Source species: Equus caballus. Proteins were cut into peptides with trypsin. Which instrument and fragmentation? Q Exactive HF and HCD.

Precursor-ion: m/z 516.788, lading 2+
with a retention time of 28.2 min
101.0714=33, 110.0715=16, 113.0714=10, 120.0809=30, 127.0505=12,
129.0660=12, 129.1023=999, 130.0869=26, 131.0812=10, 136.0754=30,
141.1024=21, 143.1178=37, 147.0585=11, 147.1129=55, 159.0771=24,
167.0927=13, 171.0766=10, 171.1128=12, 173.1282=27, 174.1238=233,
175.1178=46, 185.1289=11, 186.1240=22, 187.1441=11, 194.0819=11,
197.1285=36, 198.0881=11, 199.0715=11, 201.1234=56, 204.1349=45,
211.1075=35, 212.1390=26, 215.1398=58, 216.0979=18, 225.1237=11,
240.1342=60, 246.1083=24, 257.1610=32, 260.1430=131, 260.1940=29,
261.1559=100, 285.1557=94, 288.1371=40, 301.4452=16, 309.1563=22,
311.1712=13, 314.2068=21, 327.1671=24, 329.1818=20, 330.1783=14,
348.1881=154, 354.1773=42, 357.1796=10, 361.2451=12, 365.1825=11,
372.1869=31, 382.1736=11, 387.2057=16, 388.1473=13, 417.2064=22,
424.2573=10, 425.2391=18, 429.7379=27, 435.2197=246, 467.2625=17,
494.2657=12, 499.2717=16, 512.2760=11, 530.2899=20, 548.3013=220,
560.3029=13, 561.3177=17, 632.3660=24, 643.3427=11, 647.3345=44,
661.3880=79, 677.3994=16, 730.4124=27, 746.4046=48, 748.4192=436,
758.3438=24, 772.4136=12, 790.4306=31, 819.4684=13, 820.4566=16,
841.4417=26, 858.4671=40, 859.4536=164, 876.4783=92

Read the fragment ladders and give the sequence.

Precursor record: m/z 516.788 | charge 2+ | neutral mass 1031.561 Da.

In the y series, reading runs from the C-terminus and begins at water plus a proton (19.018):
y1 147.1129: +128.0951 = K
y2 204.1349: +57.0220 = G
y3 261.1559: +57.0210 = G
y4 348.1881: +87.0322 = S
y5 435.2197: +87.0316 = S
y6 548.3013: +113.0816 = L/I
y7 661.3880: +113.0867 = L/I
y8 748.4192: +87.0312 = S
y9 876.4783: +128.0591 = Q
What remains between the final y ion and the whole peptide (MH+)? 156.09 = V with the terminal +57.02

b ladder as read from the N-terminus, with a proton (1.007) as the base:
b2 285.1557: +284.1484 = a mass that would fit Q + R
b3 372.1869: +87.0312 = S
b ion 772.4136: +400.2267 = a gap that this step does not resolve
How far from the last b ion to MH+ minus water? 242.14 = a mass that would fit E + L/I, or K + N

Sequence matched: [Carbamidomethyl]-VQSILSSGGK (theoretical mass 1031.561 Da). The ladders do not distinguish L from I.

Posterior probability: 0.90
Matched peaks: 101.07 [immonium Q] | 129.10 [a_1] | 130.09 [y_1-NH3] | 147.11 [y_1] | 173.13 [internal SI-CO] | 186.12 [y_2-H2O] | 198.09 [internal QS-H2O] | 201.12 [internal SI] | 204.13 [y_2] | 216.10 [internal QS] | 257.16 [a_2] | 261.16 [y_3] | 285.16 [b_2] | 311.17 [internal QSI-H2O] | 314.21 [internal SIL] | 329.18 [internal QSI] | 330.18 [y_4-H2O] | 348.19 [y_4] | 354.18 [b_3-H2O] | 372.19 [b_3] | 417.21 [y_5-H2O] | 429.74 [y_9-H2O++] | 435.22 [y_5] | 467.26 [b_4-H2O] | 530.29 [y_6-H2O] | 548.30 [y_6] | 661.39 [y_7] | 730.41 [y_8-H2O] | 748.42 [y_8] | 772.41 [b_7] | 858.47 [y_9-H2O] | 859.45 [y_9-NH3] | 876.48 [y_9]